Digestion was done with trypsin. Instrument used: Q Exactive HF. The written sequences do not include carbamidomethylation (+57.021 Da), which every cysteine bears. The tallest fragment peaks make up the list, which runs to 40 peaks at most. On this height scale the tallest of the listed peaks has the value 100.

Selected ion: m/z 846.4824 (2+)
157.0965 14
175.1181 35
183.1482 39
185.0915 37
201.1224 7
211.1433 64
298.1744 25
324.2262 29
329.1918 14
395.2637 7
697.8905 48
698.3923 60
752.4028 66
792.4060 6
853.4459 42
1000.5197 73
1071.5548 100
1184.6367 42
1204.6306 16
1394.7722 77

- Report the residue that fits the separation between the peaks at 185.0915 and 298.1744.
  Peak-to-peak difference 113.0829; matches leucine or isoleucine (L/I), residue mass 113.0841.

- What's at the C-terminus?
  Arginine, i.e. R.

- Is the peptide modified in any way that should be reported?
  Modifications to report: none.

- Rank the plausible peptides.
  SPLPLLAFTPLHETR [secure, 99%]

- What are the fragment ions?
    1071.55 y9
  1394.77 y12
  1000.52 y8
  752.40 y6
  211.14 PL internal
  698.39 y12^2+i
  697.89 y12^2
  1184.64 y10
  853.45 y7
  183.15 PL-CO internal
  185.09 b2
  175.12 y1
  324.23 LPL internal
  298.17 b3
  157.10 a2
  395.26 PLLA internal

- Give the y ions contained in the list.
  y1, y6, y7, y8, y9, y10 and y12.